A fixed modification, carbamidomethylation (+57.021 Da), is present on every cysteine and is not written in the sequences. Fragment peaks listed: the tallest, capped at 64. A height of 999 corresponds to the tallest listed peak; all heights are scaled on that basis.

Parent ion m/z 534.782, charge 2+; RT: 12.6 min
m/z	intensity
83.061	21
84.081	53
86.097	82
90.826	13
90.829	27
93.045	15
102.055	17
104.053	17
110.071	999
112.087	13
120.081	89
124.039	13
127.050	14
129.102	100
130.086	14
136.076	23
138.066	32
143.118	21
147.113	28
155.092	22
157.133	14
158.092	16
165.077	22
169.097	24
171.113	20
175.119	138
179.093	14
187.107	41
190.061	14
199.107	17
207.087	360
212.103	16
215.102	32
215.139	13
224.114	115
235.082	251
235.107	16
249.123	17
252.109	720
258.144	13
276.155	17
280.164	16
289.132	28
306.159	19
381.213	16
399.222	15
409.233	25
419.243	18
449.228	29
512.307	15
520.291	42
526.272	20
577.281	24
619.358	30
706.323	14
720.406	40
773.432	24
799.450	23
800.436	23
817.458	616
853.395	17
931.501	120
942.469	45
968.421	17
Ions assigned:
ion	m/z
y1+ +R	175.119
y2+ +M	306.159
y3+ +L	419.243
y4+ +T	520.291
y5+ +V	619.358
y6+ +T	720.406
y7+ +P	817.458
y7++	409.233
y8+ +N	931.501
b2+ +HN	252.109
y1-NH3+	158.092
y2-NH3+	289.132
y7-H2O+	799.450
y7-NH3+	800.436
b2-NH3+	235.082
a2+	224.114
parent-NH3++	526.272
internal PT-CO	171.113
internal PT	199.107
internal NP	212.103
internal TL	215.139
internal PTVT	399.222
internal PTVTL	512.307
imm. L/I	86.097
imm. M	104.053
imm. H	110.071
imm. R-NH3	112.087
Top candidate: HNPTVTLMR, probability 0.99
Modifications: none; Calculated mass: 1067.5546 Da; Explained intensity: 73%; Cleavages seen: 8 of 8; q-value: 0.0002; Stretches of unproven order: none

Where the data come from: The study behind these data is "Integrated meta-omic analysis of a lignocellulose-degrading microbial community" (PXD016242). Sample conditions: organism: SEM1b microbial consortium (Ruminiclostridium thermocellum, Coprothermobacter proteolyticus, Methanothermobacter thermautotrophicus and others); material: cells from culture; medium: spruce cellulose medium; time: 18 h. The proteins underwent trypsin digestion. The measurements used Q Exactive as the mass spectrometer and HCD for fragmentation.